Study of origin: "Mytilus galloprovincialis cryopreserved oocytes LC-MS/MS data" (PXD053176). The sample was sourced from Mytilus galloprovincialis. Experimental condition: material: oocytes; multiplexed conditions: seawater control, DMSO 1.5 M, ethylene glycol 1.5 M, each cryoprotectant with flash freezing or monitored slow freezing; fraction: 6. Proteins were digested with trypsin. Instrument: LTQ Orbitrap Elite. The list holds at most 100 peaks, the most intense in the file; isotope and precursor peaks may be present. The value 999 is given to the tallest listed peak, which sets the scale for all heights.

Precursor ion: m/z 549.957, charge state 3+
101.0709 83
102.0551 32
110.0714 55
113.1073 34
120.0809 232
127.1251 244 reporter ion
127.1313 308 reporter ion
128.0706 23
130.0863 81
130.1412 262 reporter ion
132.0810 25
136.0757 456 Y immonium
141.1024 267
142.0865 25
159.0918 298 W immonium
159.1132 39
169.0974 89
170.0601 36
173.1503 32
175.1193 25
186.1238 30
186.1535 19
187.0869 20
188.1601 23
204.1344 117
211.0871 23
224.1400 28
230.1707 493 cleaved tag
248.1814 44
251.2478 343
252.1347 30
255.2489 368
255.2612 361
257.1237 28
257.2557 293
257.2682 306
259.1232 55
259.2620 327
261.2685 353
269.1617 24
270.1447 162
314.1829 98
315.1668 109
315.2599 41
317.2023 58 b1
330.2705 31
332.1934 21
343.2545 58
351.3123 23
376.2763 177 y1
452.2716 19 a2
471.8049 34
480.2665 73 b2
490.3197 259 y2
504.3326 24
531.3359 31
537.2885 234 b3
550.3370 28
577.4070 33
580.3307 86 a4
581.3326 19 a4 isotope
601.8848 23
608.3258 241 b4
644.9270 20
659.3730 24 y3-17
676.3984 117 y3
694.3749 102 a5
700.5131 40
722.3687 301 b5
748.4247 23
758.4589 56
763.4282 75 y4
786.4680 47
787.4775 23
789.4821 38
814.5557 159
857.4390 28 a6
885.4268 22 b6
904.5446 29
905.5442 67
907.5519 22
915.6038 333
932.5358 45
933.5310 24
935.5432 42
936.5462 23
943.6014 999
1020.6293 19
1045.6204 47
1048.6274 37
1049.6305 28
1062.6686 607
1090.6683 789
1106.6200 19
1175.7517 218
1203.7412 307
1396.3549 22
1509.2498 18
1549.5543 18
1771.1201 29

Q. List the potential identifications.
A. (tmt)-SYGANYSWNK(tmt)
Conf.: 99%

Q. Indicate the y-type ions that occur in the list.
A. y1, y2, y3 and y4.

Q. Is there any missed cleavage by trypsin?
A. Missed sites: 0.

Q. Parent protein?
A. NADH dehydrogenase [ubiquinone] iron-sulfur protein 4, mitochondrial (MGAL_10B053330, A0A8B6BM85), residues 118 to 127.